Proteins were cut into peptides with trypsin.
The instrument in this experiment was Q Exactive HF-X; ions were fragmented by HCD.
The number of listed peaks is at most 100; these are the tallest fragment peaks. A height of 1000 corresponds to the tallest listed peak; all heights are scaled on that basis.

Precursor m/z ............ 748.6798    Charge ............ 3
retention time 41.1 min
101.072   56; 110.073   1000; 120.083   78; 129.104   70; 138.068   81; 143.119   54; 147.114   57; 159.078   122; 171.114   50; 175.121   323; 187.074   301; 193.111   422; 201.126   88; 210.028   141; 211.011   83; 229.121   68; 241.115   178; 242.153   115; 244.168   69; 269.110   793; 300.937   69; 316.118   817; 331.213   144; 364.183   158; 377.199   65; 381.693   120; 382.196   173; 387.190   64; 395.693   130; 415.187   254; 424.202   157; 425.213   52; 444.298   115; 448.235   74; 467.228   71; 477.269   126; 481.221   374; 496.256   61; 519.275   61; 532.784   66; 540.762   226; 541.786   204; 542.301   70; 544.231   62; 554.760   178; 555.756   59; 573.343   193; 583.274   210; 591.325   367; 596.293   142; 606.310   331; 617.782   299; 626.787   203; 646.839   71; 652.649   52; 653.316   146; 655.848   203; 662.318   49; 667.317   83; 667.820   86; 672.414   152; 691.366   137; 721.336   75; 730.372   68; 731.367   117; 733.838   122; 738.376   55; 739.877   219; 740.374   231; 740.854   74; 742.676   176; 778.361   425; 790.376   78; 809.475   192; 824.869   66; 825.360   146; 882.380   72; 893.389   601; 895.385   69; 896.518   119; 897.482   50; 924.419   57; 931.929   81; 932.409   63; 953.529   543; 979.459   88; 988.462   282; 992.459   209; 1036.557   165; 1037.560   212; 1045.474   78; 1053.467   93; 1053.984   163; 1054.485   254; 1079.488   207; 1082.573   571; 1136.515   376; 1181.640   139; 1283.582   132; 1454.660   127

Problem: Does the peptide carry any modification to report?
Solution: No reportable modification.

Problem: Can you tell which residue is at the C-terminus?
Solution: That is arginine (R).

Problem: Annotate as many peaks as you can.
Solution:
y1: 175.12
y3: 377.20
y4: 448.24
y5: 519.28
y6: 606.31
y7: 721.34
y8: 778.36
y9: 893.39
y10: 992.46
y11: 1079.49
y12: 1136.52
y13: 1283.58
y15: 1454.66
y17 2+: 824.87
y18 2+: 882.38
y19 2+: 931.93
y20 2+: 988.46
y21 2+: 1053.98
b2: 269.11
b3: 382.20
b5: 596.29
b6: 653.32
b7: 790.38
b7 2+: 395.69
b8 2+: 424.20
b9 2+: 481.22
b10 2+: 554.76
b11 2+: 583.27
b12 2+: 626.79
b14 2+: 733.84
y20-H2O 2+: 979.46
y21-NH3 2+: 1045.47
b3-H2O: 364.18
b12-H2O 2+: 617.78
b13-H2O 2+: 667.32
a2: 241.12
precursor-H2O 3+: 742.68
internal SA: 159.08
imm H: 110.07
imm F: 120.08
b13-H2O 2+ 13C: 667.82
y21 2+ 13C: 1054.49

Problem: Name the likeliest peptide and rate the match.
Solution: HMLVDGHGNFGSVDGDSAAAMR
Chance of being right: 99%

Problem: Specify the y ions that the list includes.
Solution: y1, y3, y4, y5, y6, y7, y8, y9, y10, y11, y12, y13, y15, y17, y18, y19, y20 and y21.

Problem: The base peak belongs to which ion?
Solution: Peak m/z 110.073 -> imm H: the immonium ion of histidine.

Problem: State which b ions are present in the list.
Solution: b2, b3, b5, b6, b7, b8, b9, b10, b11, b12 and b14.

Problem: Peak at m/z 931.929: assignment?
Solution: The signal at m/z 931.929 corresponds to y19 2+, namely the last 19 residues (VDGHGNFGSVDGDSAAAMR), charge 2+.